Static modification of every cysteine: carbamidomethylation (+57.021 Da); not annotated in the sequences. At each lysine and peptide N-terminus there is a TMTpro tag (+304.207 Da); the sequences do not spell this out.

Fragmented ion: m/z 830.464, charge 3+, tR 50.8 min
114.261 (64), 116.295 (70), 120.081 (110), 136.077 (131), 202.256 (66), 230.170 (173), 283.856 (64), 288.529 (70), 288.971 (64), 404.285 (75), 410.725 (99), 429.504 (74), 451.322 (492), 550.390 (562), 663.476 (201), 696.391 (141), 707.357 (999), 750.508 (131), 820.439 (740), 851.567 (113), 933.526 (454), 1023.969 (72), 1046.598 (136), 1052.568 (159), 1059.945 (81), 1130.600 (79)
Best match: EASDIILTDDNFTSIVK
Conf.: 99%
Modified residues: only the fixed ones
Molecular formula: C98[13C]14H183N21[15N]4O37
Order not fixed by the main ion series: E1-D4, L7-T13
Ions assigned:
  707.357 b(4)
  820.439 b(5)
  550.390 y(2)
  451.322 y(1)
  933.526 b(6)
  663.476 y(3)
  750.508 y(4)
  120.081 F immonium

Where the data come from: Sample from Mus musculus. Protease for the digest: trypsin. The mass spectrometer used for acquisition was Orbitrap Fusion Lumos.